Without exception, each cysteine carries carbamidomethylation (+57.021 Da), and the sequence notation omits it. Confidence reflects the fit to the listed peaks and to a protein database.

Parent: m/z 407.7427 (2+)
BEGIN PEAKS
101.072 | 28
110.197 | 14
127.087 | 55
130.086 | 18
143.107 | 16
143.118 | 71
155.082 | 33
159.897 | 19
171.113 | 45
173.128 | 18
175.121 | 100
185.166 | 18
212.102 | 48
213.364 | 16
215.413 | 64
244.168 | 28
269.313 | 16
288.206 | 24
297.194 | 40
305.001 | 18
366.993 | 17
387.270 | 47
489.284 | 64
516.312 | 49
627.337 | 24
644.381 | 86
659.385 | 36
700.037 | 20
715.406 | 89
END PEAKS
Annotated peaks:
175.121  y(1)+
288.206  y(2)+
387.270  y(3)+
516.312  y(4)+
644.381  y(5)+
715.406  y(6)+
171.113  b(2)+
627.337  y(5)-NH3+
143.118  a(2)+
101.072  immonium Q
Possible identities:
1) VAQEVIR: 99%
PTMs: none
Molecular formula: C35H63N11O11
Explained intensity: 50%
Cleavages seen: 6 of 6
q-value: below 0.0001
Source protein: ATP synthase subunit beta (atpD, P9WPU5)
Position in protein: 379-385
Measured neutral mass: 813.471 Da

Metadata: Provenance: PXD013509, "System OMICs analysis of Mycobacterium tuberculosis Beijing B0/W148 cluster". Source organism: Mycobacterium tuberculosis. Proteogenomic and multi-omics characterisation of Mycobacterium tuberculosis strain RUS_B0, a representative of the Beijing B0/W148 cluster, compared with reference strain H37Rv. Label-free proteomics of cultured cells was combined with genome and RNA-seq data to find expression differences, correct gene start sites and identify new genes; the H37Rv proteome came from a separate dataset. Recorded for this sample: material: cells; medium: Middlebrook 7H9 with OADC; extract: whole-cell lysate, in-gel trypsin digest. Proteolysis was carried out with trypsin. Instrument used: Q Exactive.